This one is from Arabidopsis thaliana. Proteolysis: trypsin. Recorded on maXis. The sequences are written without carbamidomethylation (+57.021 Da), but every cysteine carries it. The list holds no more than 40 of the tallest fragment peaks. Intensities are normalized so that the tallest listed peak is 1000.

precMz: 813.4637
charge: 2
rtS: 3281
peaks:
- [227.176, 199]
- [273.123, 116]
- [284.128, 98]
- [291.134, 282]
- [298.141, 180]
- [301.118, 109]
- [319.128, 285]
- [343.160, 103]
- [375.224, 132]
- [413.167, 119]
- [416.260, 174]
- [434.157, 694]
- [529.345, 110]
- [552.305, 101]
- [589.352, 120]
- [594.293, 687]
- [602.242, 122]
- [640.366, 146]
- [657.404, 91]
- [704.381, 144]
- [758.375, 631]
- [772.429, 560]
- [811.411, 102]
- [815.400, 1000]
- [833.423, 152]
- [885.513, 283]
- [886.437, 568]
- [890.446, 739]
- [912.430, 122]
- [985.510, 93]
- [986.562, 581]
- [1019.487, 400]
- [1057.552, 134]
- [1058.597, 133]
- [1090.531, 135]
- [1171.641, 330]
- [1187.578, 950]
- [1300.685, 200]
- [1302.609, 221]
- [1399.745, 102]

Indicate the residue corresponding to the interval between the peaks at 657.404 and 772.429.
A gap of 115.025 fits aspartate (D), residue mass 115.027.

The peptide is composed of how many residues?
Residues: 15.

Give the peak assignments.
416.260: y4, 529.345: y5, 657.404: y6, 772.429: y7, 885.513: y8, 986.562: y9, 1171.641: y11, 1300.685: y12, 1399.745: y13, 227.176: b2, 640.366: b6, 552.305: b5-NH3, 343.160: VEN internal

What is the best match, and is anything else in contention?
LLVENATIDQLGIAR
ID confidence: 99%

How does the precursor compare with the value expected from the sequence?
Referenced to the computed m/z of 813.4647, the error is -1.2 ppm.

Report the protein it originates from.
Chaperonin 60 subunit alpha 1, chloroplastic (CPN60A1, P21238), residues 351 to 365 (other genes whose proteins hold it: 1).

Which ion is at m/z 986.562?
The ion at m/z 986.562 is y9, corresponding to the last 9 residues (TIDQLGIAR), charge 1+.